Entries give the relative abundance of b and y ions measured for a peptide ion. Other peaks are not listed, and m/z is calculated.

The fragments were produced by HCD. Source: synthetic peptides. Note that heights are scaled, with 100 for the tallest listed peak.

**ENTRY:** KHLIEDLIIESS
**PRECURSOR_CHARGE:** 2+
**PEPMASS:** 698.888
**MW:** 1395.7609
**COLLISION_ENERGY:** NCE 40
#m/z, abundance %, Ion
106.050, 43, y1
193.082, 48, y2
266.161, 33, b2
322.124, 3, y3
368.703, 13, b6++
379.245, 38, b3
425.245, 18, b7++
492.329, 20, b4
621.372, 14, b5
736.399, 43, b6
849.483, 100, b7
962.567, 63, b8
1075.651, 8, b9

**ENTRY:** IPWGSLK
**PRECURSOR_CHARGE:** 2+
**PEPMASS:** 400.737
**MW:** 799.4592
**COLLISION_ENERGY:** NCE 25
#m/z, abundance %, Ion
147.113, 2, y1
211.144, 3, b2
344.195, 100, y6++
404.250, 6, y4
541.277, 2, b5
590.330, 20, y5
687.382, 41, y6

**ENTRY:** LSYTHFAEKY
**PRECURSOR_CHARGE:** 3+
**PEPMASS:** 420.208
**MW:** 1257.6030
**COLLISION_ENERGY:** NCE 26
#m/z, abundance %, Ion
182.081, 12, y1
201.123, 9, b2
310.176, 8, y2
397.695, 12, y6++
439.219, 6, y3
448.219, 19, y7++
510.256, 6, y4
529.751, 30, y8++
573.267, 100, y9++
657.324, 11, y5
794.383, 10, y6
895.431, 11, y7

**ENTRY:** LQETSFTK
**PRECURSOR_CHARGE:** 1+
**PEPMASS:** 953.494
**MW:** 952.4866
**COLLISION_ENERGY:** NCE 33
#m/z, abundance %, Ion
147.113, 20, y1
242.150, 100, b2
248.160, 58, y2
371.193, 53, b3
395.229, 66, y3
472.240, 18, b4
482.261, 86, y4
559.272, 14, b5
583.309, 90, y5
706.341, 12, b6
712.351, 70, y6
807.388, 9, b7
840.410, 18, y7